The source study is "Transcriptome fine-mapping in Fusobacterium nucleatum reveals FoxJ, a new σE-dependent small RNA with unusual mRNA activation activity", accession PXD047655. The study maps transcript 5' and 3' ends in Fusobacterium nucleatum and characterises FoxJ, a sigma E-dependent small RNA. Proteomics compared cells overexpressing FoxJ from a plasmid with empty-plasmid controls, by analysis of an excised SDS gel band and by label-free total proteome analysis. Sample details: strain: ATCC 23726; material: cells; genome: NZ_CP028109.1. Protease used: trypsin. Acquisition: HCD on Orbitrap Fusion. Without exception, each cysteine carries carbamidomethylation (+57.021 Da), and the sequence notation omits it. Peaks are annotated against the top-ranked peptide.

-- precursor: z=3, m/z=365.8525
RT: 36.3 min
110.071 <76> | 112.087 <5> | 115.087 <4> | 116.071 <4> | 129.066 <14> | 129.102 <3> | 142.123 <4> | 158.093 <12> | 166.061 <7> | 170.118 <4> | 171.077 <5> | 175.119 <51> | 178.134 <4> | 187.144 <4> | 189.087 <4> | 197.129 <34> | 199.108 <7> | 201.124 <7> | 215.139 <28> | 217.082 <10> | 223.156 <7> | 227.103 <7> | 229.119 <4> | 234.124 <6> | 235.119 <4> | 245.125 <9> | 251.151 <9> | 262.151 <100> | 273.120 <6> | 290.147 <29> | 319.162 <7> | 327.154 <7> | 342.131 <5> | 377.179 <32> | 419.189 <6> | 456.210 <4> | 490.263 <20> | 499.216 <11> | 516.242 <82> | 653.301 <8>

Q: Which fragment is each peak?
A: 175.119: y1 | 290.147: y2 | 419.189: y3 | 516.242: y4 | 653.301: y5 | 327.154: y5^2 | 215.139: b2 | 158.093: y1-NH3 | 273.120: y2-NH3 | 499.216: y4-NH3 | 197.129: b2-H2O | 187.144: a2 | 189.087: internal TD-CO | 199.108: internal PE-CO | 201.124: internal DL-CO | 217.082: internal TD | 223.156: internal LH-CO | 227.103: internal PE | 229.119: internal DL | 235.119: internal HP | 251.151: internal LH | 342.131: internal PED | 110.071: imm(H) | 112.087: imm(R-NH3)

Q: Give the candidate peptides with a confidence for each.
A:
  ITDLHPEDR | 99%